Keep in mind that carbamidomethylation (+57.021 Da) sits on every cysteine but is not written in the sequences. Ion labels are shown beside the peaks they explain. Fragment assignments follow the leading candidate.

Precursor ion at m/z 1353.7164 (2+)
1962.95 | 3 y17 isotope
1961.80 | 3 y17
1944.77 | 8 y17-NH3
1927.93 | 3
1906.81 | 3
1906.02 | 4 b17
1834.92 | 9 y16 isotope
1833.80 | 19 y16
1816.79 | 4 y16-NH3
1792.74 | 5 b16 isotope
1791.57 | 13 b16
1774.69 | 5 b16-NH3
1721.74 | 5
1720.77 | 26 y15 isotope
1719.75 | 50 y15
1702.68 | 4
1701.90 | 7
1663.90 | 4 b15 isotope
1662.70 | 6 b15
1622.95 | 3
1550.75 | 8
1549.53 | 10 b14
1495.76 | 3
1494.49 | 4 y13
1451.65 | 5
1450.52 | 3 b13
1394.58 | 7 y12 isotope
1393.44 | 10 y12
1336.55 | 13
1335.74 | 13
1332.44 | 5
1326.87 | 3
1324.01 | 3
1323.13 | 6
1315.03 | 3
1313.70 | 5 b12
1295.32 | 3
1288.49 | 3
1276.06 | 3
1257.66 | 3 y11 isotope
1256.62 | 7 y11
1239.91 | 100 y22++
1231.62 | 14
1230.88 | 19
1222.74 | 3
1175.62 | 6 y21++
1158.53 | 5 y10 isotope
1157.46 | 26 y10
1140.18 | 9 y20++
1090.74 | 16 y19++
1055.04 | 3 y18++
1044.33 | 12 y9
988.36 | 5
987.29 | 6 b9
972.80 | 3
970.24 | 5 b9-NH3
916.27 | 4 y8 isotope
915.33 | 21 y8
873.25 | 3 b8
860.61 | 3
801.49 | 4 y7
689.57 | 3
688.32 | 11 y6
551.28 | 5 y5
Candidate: IDKAVAFQNPQTHVIENLHAAAYR
Estimated probability: 99%
Elemental formula: C121H188N36O35
Explained intensity: 75%
Backbone bonds with an ion: 17 of 23
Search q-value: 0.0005
Source protein: Cytochrome b-c1 complex subunit 2, mitochondrial (UQCRC2, P22695)
Location: 160-183
Taxon: Homo sapiens
Observed mass: 2705.418 Da
Order not shown by the fragments: I1-D2, P10-Q11, A20-R24

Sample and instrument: Species of origin: Homo sapiens. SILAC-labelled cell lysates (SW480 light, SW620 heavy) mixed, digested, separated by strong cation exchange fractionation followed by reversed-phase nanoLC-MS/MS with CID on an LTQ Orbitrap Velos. Conditions of this sample: material: cultured cells; health: colorectal cancer; mixed cell lines: SW480 (non-metastatic) and SW620 (metastatic). The digestion used trypsin. Mass spectrometer used: LTQ Orbitrap Velos. Low-resolution MS/MS; allow 0.5 m/z on fragment masses.